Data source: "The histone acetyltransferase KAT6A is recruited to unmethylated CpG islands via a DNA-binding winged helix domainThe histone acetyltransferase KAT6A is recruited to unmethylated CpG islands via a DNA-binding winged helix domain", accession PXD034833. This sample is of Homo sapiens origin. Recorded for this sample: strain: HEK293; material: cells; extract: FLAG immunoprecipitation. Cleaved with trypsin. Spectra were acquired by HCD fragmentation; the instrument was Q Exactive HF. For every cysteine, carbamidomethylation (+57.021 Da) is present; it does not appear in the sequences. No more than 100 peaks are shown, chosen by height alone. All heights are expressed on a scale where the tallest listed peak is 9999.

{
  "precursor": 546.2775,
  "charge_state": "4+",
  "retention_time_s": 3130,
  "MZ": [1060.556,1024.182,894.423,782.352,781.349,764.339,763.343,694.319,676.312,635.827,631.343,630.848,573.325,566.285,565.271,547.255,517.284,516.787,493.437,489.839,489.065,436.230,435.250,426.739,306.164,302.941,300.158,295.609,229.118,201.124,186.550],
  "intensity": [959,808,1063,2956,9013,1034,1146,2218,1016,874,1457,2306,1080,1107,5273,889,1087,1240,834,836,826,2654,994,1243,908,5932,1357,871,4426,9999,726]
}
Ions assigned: y3 436.230, y4 565.271, y5 694.319, y6 781.349, y7 894.423, b2 229.118, b3 300.158, y5-H2O 676.312, y6-H2O 763.343, b12-H2O++ 635.827, a2 201.124, y6-H2O M+1 764.339, y6 M+1 782.352
Peptide: DLAAAREKNGVYISEENFR (prob. 90%)
Elemental formula: C94H148N28O32; Monoisotopic mass: 2181.0814 Da; Explained intensity: 64%; Backbone bonds with an ion: 7 of 18; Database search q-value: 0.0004; Protein: Kinesin-like protein KIF11 (KIF11, P52732); Position in protein: 388-406; Taxon: Homo sapiens